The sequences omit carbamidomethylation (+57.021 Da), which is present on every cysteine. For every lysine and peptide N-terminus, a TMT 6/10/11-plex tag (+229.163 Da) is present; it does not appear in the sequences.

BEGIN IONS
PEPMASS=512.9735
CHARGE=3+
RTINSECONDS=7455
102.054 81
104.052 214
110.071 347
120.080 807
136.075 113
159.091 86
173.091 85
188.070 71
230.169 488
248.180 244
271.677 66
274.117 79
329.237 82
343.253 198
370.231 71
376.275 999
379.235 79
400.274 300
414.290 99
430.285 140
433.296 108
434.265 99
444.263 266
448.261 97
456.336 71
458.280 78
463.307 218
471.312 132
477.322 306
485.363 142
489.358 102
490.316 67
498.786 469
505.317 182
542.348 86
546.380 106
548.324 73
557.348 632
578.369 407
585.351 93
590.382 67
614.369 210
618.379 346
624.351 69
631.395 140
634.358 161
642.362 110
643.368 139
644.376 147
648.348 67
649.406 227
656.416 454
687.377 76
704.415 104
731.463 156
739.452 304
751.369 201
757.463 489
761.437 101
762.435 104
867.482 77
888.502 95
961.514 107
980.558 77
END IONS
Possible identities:
- VDLVTMATTK, almost certain
Formula: C62[13C]8H123N13[15N]2O20S
Monoisotopic mass: 1535.8999 Da
Mass error: -0.8 ppm
Share of listed intensity explained: 43%
Cleavages seen: 9 of 9
Source protein: Glutamine-dependent NAD(+) synthetase (NADSYN1, A0ABI7W2E5)
Protein positions: 213-222
Residues whose order the peaks leave open: none
Fragment matches:
m/z 104.05: imm M
m/z 230.17: tag ion
m/z 329.24: b(1)
m/z 376.28: y(1)
m/z 444.26: b(2)
m/z 477.32: y(2)
m/z 557.35: b(3)
m/z 578.37: y(3)
m/z 631.40: y(4)-18
m/z 649.41: y(4)
m/z 656.42: b(4)
m/z 739.45: b(5)-18
m/z 757.46: b(5)
m/z 762.44: y(5)-18
m/z 888.50: b(6)
m/z 980.56: y(7)

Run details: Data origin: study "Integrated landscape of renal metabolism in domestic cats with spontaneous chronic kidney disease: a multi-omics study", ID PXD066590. The sample analysed here came from Felis catus. The sample: material: kidney cortex. The digest was prepared with trypsin. Analysis was carried out on Orbitrap Fusion Lumos.